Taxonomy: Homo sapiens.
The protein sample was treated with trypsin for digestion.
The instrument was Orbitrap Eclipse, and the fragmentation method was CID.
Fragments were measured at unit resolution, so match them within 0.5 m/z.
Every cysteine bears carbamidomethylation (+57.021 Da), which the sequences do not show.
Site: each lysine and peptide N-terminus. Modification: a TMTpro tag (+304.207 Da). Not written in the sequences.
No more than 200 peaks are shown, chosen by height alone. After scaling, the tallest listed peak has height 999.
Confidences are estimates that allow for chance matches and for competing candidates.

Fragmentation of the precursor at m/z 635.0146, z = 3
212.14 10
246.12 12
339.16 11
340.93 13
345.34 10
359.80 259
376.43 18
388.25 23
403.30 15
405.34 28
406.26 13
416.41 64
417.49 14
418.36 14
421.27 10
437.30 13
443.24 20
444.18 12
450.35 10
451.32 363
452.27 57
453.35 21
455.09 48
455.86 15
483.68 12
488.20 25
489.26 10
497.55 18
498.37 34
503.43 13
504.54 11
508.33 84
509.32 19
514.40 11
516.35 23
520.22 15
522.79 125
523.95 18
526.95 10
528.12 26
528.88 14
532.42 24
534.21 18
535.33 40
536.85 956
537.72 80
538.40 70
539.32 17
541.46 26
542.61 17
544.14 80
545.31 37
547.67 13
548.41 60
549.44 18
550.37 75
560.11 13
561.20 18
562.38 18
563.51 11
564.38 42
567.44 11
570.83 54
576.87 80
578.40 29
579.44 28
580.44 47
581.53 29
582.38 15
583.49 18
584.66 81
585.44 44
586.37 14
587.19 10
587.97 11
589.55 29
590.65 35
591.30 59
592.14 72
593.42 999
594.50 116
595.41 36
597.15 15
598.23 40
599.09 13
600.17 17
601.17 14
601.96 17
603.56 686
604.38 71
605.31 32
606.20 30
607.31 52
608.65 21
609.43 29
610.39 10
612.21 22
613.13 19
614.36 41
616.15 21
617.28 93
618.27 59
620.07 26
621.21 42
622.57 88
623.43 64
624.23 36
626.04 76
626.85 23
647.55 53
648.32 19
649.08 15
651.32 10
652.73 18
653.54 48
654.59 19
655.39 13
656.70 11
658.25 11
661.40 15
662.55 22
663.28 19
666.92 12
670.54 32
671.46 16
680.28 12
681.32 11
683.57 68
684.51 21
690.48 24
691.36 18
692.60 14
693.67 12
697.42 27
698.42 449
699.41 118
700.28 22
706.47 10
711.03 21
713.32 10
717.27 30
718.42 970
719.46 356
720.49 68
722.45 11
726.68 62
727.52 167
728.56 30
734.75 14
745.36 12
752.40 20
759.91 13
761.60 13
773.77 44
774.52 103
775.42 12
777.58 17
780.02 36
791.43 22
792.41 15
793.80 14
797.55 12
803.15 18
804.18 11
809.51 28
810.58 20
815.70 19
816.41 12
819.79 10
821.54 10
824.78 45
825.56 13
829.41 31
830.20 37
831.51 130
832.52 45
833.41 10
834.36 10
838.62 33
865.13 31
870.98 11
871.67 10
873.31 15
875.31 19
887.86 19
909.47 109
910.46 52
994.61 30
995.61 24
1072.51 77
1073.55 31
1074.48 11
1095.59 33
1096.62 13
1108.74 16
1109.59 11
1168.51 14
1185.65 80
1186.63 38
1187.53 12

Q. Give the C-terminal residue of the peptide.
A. Arginine (R)

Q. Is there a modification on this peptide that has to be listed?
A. No, there is none to report.

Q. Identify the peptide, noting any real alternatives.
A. {"ETYPNYLPLYVAR": "99%"}

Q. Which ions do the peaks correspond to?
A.
m/z 359.80: y6²⁺
m/z 508.33: y4
m/z 509.32: y4 13C
m/z 535.33: b2
m/z 536.85: b6²⁺
m/z 593.42: b7²⁺
m/z 603.56: y10²⁺
m/z 698.42: b9²⁺ or b3
m/z 718.42: y6
m/z 719.46: y6 13C
m/z 831.51: y7
m/z 832.52: y7 13C
m/z 909.47: b5
m/z 910.46: b5 13C
m/z 994.61: y8
m/z 995.61: y8 13C
m/z 1072.51: b6
m/z 1073.55: b6 13C
m/z 1185.65: b7
m/z 1186.63: b7 13C